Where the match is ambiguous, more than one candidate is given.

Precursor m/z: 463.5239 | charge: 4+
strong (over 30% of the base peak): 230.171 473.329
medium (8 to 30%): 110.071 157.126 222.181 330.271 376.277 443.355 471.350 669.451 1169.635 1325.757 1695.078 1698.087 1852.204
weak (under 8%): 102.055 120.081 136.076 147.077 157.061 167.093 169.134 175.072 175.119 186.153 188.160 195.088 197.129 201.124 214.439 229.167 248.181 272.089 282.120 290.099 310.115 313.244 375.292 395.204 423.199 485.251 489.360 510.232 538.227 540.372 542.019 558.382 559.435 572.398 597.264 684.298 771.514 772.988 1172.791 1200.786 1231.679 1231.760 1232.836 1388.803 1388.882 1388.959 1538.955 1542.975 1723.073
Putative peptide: K(+229.16)ISSDLDGHPVPK(+229.16)
Confidence: 0.90
Other possibilities: none
Formula: C77[13C]8H141N19[15N]2O24; Calculated monoisotopic mass: 1850.0667 Da; Intensity explained: 54%; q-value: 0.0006; From protein: Transketolase (TKT, P29401); Protein positions: 102-114; Observed mass: 1850.066 Da; Order taken from the database: K1-I2, S4-H9
Fragment matches:
| m/z | ion |
|---|---|
| 110.071 | immonium H |
| 230.171 | whole tag |
| 272.089 | int(SSD-H2O) |
| 290.099 | int(SSD) |
| 310.115 | int(DGH) |
| 330.271 | a1+ |
| 376.277 | y1+ |
| 423.199 | int(LDGH) |
| 443.355 | a2+ |
| 471.350 | b2+ |
| 473.329 | y2+ |
| 540.372 | b3-H2O+ |
| 558.382 | b3+ |
| 572.398 | y3+ |
| 669.451 | y4+ |

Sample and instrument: The analysed material came from Homo sapiens. The sample: strain: iPSC line with NKX2-1 GFP and SFTPC tdTomato reporters; material: iPSC-derived alveolar epithelial type 2 cells; genotype: doxycycline-inducible KRAS G12D in AAVS1; extract: whole proteome; tmt mix: doxycycline vs vehicle. The protease used was trypsin. Spectrometer: Q Exactive HF-X. Charge deconvolution was applied to those fragments whose charge was readable.